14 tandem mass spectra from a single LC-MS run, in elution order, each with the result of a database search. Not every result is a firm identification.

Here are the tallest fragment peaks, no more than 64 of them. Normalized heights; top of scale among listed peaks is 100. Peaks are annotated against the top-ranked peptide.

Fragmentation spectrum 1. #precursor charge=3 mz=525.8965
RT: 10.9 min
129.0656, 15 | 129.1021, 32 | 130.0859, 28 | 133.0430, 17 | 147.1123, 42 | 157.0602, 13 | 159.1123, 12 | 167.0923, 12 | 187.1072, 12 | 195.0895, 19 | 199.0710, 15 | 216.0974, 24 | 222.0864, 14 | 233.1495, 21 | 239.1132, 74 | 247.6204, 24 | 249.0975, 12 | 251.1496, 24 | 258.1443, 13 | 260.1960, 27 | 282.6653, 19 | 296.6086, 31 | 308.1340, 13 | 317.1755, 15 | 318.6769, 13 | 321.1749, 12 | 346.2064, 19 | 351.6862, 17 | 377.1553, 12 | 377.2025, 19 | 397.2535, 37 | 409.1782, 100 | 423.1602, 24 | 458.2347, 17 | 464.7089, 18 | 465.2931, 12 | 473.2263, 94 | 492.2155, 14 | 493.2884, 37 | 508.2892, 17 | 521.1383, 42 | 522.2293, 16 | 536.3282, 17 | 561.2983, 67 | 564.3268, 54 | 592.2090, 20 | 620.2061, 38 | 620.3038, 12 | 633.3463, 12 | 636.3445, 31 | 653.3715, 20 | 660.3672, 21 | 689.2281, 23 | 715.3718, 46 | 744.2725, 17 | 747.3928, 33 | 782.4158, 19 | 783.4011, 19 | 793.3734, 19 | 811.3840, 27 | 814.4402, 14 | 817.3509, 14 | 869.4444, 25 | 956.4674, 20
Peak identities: y1 (147.11), y2 (260.20), y3 (397.25), y5 (653.37), y6 (782.42), y7 (869.44), y12+++ (492.22), b2 (239.11), b4 (521.14), b5 (620.21), y1-H2O (129.10), y1-NH3 (130.09), y4-NH3 (508.29), y5-NH3 (636.34), y5-NH3++ (318.68), y11-H3PO4++ (620.30), b3-H3PO4 (308.13), b4-H3PO4 (423.16), b5-H3PO4 (522.23), b6-H2O (689.23), a5 (592.21)
Shortlist:
- THS(ph)DVSSEQQHLK 99%

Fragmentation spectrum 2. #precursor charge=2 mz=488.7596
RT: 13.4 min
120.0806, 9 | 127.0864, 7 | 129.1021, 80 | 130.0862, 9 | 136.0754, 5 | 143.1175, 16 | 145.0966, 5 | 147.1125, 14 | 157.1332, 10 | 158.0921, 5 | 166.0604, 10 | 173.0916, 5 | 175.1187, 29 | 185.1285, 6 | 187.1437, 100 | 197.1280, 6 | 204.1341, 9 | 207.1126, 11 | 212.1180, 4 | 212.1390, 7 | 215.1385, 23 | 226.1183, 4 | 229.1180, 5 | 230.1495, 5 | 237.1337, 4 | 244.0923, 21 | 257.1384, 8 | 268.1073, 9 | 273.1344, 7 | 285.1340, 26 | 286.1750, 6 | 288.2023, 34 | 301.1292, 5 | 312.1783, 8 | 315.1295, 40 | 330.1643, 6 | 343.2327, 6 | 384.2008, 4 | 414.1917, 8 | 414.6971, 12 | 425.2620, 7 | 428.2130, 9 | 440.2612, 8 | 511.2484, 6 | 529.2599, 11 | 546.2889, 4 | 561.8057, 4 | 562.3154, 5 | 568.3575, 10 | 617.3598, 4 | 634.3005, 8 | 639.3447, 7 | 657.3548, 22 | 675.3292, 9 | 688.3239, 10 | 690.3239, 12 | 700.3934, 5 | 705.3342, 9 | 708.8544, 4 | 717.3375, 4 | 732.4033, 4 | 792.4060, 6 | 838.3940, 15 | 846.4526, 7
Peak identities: y1 (175.12), y2 (288.20), y4 (546.29), y5 (675.33), y1-NH3 (158.09), y4-NH3 (529.26)
Shortlist:
- KATEEELR as its M+1 isotope 75%

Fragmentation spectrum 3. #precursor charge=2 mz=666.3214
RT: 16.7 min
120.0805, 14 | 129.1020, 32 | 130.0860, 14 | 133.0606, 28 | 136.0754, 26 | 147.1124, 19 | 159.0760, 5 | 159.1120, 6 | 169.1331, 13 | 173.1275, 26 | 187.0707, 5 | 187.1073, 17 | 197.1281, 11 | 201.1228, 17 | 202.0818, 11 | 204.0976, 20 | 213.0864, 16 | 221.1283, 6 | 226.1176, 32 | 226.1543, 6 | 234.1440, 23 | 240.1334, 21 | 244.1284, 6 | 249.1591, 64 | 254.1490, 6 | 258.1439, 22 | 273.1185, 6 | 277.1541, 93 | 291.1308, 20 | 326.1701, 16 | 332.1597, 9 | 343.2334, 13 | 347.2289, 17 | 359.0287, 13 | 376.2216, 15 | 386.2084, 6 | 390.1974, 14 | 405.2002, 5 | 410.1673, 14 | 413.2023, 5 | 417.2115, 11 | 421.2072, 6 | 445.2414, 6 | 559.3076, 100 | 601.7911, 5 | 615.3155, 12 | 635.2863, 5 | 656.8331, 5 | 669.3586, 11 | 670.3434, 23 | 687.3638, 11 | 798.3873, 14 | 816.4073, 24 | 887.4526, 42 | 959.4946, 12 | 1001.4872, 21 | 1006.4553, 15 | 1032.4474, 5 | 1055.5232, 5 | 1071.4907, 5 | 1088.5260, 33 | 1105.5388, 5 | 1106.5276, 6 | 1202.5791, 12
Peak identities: y1 (147.11), y2 (234.14), y3 (347.23), y5 (559.31), y6 (687.36), y7 (816.41), y8 (887.45), y9 (1001.49), y10 (1088.53), b3 (244.13), y1-H2O (129.10), y1-NH3 (130.09), y6-H2O (669.36), y6-NH3 (670.34), y10-NH3 (1071.49), b3-H2O (226.12), SNA internal (273.12), PDL internal (326.17), PDLS internal (413.20)
Shortlist:
- GSVSNAQ(deam)QPDLSK 99%

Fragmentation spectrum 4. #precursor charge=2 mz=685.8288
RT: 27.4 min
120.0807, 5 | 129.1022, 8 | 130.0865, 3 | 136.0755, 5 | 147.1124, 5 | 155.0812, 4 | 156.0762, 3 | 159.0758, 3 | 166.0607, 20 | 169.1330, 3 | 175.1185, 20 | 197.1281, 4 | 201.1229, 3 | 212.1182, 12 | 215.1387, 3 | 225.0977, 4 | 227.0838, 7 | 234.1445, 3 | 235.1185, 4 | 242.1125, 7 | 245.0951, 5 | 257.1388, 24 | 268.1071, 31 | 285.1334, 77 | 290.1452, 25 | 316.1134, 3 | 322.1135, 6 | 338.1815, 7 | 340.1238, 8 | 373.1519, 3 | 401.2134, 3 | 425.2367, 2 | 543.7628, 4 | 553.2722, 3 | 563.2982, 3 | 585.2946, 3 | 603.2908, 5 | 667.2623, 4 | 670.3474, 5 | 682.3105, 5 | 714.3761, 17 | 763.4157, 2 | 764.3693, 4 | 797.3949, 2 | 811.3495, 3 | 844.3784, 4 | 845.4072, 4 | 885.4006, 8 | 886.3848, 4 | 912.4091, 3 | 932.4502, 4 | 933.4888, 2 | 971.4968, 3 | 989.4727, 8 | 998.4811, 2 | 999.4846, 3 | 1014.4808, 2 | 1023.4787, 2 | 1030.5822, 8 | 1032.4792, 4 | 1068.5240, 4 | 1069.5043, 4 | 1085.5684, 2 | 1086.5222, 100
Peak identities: y1 (175.12), y2 (290.15), y6 (714.38), y7 (845.41), y8 (932.45), y9 (989.47), y10 (1086.52), y10++ (543.76), b2 (285.13), y10-NH3 (1069.50), y11-H2O++ (603.29), a2 (257.14), PG internal (155.08), PV-CO internal (169.13), PV internal (197.13), HP internal (235.12), PGS internal (242.11), PGSM internal (373.15), PVID internal (425.24), imm(F) (120.08)
Shortlist:
- FHPGSMPVIDDR 99%

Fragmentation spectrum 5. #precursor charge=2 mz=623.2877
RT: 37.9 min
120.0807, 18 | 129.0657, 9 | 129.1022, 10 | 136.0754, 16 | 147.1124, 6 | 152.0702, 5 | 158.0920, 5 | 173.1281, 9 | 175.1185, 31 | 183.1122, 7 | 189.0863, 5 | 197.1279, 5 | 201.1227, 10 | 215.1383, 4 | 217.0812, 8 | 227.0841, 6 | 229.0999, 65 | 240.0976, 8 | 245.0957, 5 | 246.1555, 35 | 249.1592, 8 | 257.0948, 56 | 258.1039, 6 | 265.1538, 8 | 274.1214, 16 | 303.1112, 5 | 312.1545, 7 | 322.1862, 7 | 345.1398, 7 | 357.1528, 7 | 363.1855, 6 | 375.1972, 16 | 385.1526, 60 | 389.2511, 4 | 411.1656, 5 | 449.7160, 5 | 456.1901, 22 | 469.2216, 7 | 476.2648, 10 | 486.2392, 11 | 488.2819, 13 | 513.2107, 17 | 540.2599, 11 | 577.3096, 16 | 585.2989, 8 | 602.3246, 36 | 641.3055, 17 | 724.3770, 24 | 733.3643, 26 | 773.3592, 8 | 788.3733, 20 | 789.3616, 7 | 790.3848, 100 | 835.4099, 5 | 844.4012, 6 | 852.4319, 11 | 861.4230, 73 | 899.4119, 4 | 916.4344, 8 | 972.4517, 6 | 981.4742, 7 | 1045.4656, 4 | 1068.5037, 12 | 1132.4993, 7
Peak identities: y1 (175.12), y2 (246.16), y3 (375.20), y4 (488.28), y5 (602.32), y6 (733.36), y7 (790.38), y8 (861.42), y9 (972.45), b2 (274.12), b3 (385.15), b4 (456.19), b5 (513.21), y1-NH3 (158.09), y5-NH3 (585.30), y7-NH3 (773.36), y8-NH3 (844.40), y10-NH3 (1068.50), AG internal (129.07), Q(-nh3)AG internal (240.10), GMN internal (303.11)
Shortlist:
- C(cam)LQ(-nh3)AGMNLEAR 75%

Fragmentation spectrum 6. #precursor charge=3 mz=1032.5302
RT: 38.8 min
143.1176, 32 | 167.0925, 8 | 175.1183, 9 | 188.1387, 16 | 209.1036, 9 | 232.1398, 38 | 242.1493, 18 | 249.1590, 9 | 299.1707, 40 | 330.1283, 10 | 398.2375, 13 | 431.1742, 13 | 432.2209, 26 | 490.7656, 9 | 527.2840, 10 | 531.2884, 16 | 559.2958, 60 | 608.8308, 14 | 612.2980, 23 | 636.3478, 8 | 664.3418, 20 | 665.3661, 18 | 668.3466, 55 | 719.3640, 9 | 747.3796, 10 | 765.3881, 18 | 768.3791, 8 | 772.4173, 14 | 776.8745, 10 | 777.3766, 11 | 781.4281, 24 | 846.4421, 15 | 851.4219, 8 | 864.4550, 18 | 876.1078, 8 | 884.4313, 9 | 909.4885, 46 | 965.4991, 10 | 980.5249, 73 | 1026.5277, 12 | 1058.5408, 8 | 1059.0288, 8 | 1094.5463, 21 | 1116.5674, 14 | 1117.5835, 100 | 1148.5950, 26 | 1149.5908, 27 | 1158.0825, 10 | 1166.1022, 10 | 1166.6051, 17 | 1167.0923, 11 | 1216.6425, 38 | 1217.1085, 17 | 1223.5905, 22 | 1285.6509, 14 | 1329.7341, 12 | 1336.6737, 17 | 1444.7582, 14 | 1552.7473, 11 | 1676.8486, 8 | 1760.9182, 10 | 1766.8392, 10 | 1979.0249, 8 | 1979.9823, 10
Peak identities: y1 (175.12), y2 (232.14), y4 (432.22), y5 (531.29), y6 (668.35), y7 (781.43), y8 (909.49), y9 (980.52), y9++ (490.77), y10 (1117.58), y10++ (559.30), y11 (1216.64), y11++ (608.83), y12 (1329.73), y12++ (665.37), y13 (1444.76), y14++ (772.42), y20++ (1116.57), y21++ (1166.10), b2 (299.17), b3 (398.24), b4 (527.28), b5 (664.34), b6 (765.39), b7 (864.46), b8 (965.50), b9 (1094.55), b10 (1223.59), b10++ (612.30), b11 (1336.67), b12++ (719.36), b13 (1552.75), b13++ (776.87), b15 (1766.84), b18++ (1058.54), b20++ (1158.08), b6-H2O (747.38), b7-H2O (846.44), a1 (143.12), a5 (636.35), prec-H2O+++ (1026.53), HA internal (209.10), QI internal (242.15), DVD internal (330.13), TDVD internal (431.17), b13++ isotope (777.38), y21++ isotope (1166.61)
Shortlist:
- (cam)-LQVEHTVTEEITDVDLVHAQIHVAEGR 75%

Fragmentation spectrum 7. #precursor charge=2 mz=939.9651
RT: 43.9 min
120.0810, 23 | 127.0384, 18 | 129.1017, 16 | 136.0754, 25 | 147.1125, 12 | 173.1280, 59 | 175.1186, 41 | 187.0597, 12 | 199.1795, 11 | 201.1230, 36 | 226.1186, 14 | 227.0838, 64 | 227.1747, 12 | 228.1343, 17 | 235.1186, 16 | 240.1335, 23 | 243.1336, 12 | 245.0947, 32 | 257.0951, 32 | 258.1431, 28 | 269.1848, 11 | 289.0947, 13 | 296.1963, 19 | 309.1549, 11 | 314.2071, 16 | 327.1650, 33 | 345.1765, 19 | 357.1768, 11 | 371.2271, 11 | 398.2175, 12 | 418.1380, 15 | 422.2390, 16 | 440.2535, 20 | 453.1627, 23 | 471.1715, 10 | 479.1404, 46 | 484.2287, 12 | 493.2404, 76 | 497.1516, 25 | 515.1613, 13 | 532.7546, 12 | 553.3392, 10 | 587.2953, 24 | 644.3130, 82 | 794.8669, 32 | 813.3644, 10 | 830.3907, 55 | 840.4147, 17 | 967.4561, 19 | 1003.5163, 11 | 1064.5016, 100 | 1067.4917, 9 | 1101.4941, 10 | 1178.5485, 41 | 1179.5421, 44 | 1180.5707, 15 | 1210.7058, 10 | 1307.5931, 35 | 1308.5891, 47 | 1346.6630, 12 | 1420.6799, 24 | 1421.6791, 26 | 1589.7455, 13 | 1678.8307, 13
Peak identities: y1 (175.12), y4 (587.30), y5 (644.31), y6 (830.39), y7 (967.46), y8 (1064.50), y8++ (532.75), y9 (1178.55), y10 (1307.59), y11 (1420.68), b2 (201.12), b3 (258.14), b4 (345.18), y6-NH3 (813.36), b3-H2O (240.13), b4-H2O (327.17), b5-H2O (440.25), b6-H2O (553.34), a2 (173.13), LL-CO internal (199.18), LL internal (227.17), PH internal (235.12), LE internal (243.13), SLL-H2O internal (296.20), SLL internal (314.21), LEN internal (357.18), IGSL internal (371.23), y9 isotope (1179.54), y10 isotope (1308.59), y11 isotope (1421.68)
Shortlist:
- SIGSLLENPHWGPWER as its M+1 isotope 90%

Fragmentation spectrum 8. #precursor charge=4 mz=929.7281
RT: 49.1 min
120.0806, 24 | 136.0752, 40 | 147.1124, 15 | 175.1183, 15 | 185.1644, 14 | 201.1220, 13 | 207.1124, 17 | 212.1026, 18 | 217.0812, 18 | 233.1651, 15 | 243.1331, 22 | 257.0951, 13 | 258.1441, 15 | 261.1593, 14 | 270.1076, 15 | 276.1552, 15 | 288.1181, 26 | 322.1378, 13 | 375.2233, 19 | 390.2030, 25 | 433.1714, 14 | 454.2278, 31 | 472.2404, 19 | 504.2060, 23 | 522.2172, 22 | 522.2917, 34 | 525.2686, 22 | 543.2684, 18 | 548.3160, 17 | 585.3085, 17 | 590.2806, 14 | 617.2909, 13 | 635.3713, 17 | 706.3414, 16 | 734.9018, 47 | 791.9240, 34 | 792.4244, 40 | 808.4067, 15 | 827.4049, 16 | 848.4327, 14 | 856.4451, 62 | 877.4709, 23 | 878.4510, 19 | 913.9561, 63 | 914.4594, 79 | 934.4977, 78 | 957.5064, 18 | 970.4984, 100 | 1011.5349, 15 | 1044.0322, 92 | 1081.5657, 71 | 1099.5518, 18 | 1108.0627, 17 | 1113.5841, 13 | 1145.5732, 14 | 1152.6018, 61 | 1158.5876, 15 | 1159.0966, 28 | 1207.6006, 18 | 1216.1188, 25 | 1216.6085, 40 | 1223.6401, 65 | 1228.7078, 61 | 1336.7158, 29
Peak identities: y1 (175.12), y5 (585.31), y12++ (734.90), y13++ (791.92), y14++ (856.45), y15++ (913.96), y16++ (970.50), y17++ (1044.03), y18++ (1108.06), y19++ (1158.59), b8 (957.51), y18-NH3++ (1099.55), b7-NH3 (827.40), a2 (185.16), GTV internal (258.14), ELF internal (390.20), NPEL internal (454.23), imm(F) (120.08), y13++ isotope (792.42), y15++ isotope (914.46), y19++ isotope (1159.10)
Shortlist:
- VLNNQQFLAGTVDTQFIDENPELFQLRPAQNR 90%

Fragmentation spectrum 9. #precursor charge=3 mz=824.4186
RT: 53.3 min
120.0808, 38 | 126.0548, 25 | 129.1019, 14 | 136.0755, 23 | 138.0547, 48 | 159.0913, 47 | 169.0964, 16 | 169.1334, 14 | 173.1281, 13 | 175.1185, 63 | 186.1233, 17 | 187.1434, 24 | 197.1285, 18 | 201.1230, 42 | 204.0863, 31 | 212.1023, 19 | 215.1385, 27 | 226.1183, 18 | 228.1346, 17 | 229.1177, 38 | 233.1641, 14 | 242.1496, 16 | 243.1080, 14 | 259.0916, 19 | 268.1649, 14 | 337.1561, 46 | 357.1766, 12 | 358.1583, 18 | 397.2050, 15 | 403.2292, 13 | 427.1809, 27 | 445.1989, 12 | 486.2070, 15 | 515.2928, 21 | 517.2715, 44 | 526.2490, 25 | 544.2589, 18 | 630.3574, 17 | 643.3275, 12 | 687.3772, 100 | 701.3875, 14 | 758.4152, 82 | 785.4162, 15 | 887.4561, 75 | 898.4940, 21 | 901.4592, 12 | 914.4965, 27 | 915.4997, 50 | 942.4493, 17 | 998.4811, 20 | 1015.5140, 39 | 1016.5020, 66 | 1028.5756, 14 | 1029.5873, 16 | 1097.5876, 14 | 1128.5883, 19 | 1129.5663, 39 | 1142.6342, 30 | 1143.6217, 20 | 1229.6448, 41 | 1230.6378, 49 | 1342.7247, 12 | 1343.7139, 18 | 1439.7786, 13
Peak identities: y1 (175.12), y3 (403.23), y4 (517.27), y5 (630.36), y6 (687.38), y7 (758.42), y8 (887.46), y9 (1016.50), y11 (1230.64), y12 (1343.71), b2 (229.12), b3 (358.16), b5 (544.26), b6 (643.33), b9 (942.45), y9-H2O (998.48), b4-H2O (427.18), b5-H2O (526.25), a2 (201.12), IT-CO internal (187.14), IT-H2O internal (197.13), IT internal (215.14), IN internal (228.13), AGI internal (242.15), NQ internal (243.11), EE internal (259.09), NQGW internal (486.21), imm(W) (159.09)
Shortlist:
- VEESVVNQGWITLQ(deam)EAGINLDR 40%
- VEESVVNQGWITLQEAGINLDR as its M+1 isotope 40%
- VEESVVN(deam)QGWITLQEAGINLDR 10%
- VEESVVNQ(deam)GWITLQEAGINLDR 5%

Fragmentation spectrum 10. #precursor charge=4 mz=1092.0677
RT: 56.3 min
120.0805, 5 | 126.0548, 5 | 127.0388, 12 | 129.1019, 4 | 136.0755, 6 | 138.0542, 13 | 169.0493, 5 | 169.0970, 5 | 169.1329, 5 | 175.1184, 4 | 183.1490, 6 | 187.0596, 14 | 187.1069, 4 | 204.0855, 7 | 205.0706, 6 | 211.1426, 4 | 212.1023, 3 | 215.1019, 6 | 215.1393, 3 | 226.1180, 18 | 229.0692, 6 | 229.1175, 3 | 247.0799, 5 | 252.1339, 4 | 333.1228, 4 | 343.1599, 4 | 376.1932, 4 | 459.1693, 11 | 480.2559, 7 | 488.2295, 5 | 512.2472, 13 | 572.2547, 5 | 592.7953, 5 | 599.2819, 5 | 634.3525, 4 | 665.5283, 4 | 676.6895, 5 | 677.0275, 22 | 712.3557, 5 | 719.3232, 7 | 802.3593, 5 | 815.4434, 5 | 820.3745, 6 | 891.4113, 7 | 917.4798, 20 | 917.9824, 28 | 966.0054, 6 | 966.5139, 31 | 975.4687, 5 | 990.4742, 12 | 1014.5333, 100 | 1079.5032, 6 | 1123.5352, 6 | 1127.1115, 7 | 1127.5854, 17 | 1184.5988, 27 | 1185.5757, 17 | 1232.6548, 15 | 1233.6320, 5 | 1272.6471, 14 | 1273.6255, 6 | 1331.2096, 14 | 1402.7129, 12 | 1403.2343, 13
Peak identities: y1 (175.12), y4 (480.26), y10++ (592.80), y16++ (917.48), y17++ (966.01), y18++ (1014.53), y18+++ (676.69), y24++ (1331.21), b2 (215.10), b4 (459.17), b5 (572.25), b6 (719.32), b7 (820.37), b8 (891.41), b9 (990.47), b7-H2O (802.36), a2 (187.11), PA internal (169.10), PL-CO internal (183.15), PL internal (211.14), QP internal (226.12), VE internal (229.12), PANTQ internal (512.25), PTPLPQ internal (634.35), imm(F) (120.08), y18+++ isotope (677.03), y16++ isotope (917.98), y17++ isotope (966.51)
Shortlist:
- DVEDLFTAVLSPANTQPTPLPQPPPPTQLLPIHNQDAFSR as its M+3 isotope 75%
- DVEDLFTAVLSPANTQPTPLPQ(deam)PPPPTQLLPIHNQDAFSR as its M+2 isotope 10%

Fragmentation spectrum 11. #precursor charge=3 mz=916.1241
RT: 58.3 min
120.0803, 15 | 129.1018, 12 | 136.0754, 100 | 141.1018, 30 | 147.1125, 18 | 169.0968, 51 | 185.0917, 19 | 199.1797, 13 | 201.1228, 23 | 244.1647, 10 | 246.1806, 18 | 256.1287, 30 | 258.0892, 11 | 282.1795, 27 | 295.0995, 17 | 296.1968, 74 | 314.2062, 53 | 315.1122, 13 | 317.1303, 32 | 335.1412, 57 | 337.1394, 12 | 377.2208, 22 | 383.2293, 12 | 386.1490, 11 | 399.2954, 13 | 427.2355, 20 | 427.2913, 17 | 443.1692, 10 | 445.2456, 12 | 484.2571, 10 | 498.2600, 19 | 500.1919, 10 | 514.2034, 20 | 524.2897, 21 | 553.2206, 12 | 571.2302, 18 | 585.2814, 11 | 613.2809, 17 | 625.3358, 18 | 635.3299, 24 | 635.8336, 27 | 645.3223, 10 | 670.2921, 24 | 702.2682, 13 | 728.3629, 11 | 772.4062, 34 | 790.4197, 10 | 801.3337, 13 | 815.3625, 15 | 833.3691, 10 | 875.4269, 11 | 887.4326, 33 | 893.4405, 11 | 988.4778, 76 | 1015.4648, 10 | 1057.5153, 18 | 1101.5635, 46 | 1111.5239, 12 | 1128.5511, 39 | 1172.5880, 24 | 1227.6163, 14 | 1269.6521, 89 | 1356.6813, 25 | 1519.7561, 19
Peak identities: y1 (147.11), y2 (246.18), y3 (377.22), y4 (524.29), y5 (625.34), y6 (772.41), y7 (887.43), y8 (988.48), y9 (1101.56), y11 (1269.65), y11++ (635.33), y12 (1356.68), y13 (1519.76), b2 (201.12), b3 (314.21), b4 (427.29), b11 (1057.52), b12 (1128.55), b13 (1227.62), y1-H2O (129.10), y17-H2O++ (893.44), b3-H2O (296.20), a4 (399.30), PA-CO internal (141.10), PA internal (169.10), SP internal (185.09), SPA internal (256.13), PC(cam) internal (258.09), PAL internal (282.18), GPC(cam) internal (315.11), PALT internal (383.23), GPC(cam)A internal (386.15), PC(cam)AGG internal (443.17), SLIM internal (445.25), PC(cam)AGGA internal (514.20), PALTDF internal (645.32), imm(F) (120.08), imm(Y) (136.08), y11++ isotope (635.83)
Shortlist:
- ISLIMGPC(cam)AGGAVYSPALTDFTFMVK 99%

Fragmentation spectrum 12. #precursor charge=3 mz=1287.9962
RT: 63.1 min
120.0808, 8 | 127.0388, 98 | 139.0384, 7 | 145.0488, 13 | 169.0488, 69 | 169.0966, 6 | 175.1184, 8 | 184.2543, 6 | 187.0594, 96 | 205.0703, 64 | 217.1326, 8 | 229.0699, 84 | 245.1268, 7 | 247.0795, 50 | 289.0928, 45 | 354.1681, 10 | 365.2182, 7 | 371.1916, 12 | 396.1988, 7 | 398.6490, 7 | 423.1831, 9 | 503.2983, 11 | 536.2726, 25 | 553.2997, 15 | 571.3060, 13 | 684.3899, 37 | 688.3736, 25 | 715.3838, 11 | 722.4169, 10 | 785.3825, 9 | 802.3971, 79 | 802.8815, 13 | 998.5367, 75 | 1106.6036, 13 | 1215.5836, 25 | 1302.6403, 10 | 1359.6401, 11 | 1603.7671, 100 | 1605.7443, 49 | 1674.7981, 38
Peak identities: y1 (175.12), y4 (503.30), y6 (688.37), y9 (998.54), y11 (1215.58), y13 (1359.64), y15 (1603.77), y16 (1674.80), b3 (371.19), b5 (571.31), b6 (684.39), y7-NH3 (785.38), b3-NH3 (354.17), b5-H2O (553.30), b10-H2O (1106.60), PA internal (169.10), PF-CO internal (217.13), PF internal (245.13), imm(F) (120.08)
Shortlist:
- QELSLLPLTEPAITANFSLFAPFGSGC(cam)PVNGQSQLR as its M+2 isotope 85%

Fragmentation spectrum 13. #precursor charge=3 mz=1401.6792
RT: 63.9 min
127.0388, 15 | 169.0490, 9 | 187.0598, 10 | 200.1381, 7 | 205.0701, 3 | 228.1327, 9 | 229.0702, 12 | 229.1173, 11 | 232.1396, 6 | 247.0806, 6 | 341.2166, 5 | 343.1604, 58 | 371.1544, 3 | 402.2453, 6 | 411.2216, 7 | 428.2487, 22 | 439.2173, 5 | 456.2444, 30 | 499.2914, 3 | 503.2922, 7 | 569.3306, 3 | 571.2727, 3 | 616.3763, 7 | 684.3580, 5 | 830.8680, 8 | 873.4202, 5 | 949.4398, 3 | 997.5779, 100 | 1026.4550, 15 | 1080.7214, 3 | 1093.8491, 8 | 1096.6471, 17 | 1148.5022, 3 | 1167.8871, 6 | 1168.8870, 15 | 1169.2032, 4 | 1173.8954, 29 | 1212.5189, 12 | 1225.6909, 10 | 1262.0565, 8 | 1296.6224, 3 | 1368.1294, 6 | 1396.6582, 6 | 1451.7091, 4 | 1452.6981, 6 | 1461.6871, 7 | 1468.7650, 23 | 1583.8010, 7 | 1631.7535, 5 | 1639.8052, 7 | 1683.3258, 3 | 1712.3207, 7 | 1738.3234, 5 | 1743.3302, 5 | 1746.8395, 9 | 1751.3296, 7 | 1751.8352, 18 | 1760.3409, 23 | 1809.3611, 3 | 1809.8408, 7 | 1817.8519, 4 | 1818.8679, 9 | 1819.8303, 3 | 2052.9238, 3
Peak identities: nothing assigned
Shortlist: unknown

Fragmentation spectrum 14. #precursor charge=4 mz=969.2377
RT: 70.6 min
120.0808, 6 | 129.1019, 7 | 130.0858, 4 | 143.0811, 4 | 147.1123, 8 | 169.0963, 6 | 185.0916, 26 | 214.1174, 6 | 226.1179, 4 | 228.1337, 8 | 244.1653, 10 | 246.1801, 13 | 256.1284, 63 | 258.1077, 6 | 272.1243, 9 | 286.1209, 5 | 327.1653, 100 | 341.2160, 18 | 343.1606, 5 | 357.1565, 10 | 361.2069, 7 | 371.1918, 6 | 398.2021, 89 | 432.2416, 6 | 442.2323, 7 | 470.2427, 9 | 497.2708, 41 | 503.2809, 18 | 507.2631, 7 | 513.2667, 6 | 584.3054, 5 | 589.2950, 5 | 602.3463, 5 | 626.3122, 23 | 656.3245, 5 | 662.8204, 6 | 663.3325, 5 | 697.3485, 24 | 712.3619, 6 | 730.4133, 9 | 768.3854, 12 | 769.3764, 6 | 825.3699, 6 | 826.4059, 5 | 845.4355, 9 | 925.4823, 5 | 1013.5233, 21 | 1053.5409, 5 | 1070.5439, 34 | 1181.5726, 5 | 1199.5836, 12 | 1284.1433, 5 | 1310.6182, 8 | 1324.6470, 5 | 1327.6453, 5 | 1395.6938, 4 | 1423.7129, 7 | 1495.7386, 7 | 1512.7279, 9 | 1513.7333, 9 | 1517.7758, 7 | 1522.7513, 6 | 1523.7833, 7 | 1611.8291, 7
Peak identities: nothing assigned
Shortlist: unknown

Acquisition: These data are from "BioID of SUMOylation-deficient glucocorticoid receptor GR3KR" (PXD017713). Source organism: Homo sapiens. Experimental condition: strain: Flp-In 293 T-REx; material: cells; genotype: BirA*-GR3KR SUMOylation-deficient glucocorticoid receptor (K277,293,703R), tetracycline-inducible; treatment: dexamethasone; time: 6 h; extract: Strep-Tactin biotin pull-down. The sample was digested using trypsin. Instrument and fragmentation method: LTQ Orbitrap Elite, HCD.